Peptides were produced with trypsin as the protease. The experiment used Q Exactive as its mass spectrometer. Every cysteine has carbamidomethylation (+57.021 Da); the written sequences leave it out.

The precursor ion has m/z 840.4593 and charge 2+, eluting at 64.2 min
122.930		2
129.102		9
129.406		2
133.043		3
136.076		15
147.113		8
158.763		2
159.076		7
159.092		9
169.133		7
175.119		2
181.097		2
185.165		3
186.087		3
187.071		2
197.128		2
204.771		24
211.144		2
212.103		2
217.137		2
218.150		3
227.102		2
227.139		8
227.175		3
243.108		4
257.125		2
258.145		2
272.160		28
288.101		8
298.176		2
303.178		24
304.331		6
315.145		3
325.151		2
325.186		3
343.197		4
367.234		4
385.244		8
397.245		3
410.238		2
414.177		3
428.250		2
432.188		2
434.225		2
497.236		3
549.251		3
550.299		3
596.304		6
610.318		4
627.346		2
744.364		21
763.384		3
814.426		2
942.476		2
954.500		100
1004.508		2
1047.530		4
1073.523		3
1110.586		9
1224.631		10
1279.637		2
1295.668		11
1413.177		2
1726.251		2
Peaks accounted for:
b2 159.076
int VP-28 169.133
y1 175.119
int AN 186.087
int VP 197.128
int PL 211.144
int LI 227.175
int ANG 243.108
b3 272.160
y2 303.178
b4-18 367.234
b4 385.244
b7-17 610.318
b7 627.346
y6 744.364
y8 954.500
y10 1110.586
y11 1224.631
y12 1295.668
Peptide call: SALIANGVPLPQTDQR, high, 99%
PTMs: none; Formula: C72H122N22O24; Intensity explained: 58%; Neutral mass: 1678.904 Da; Residues whose order the peaks leave open: S1-A2, P9-L10, P11-D14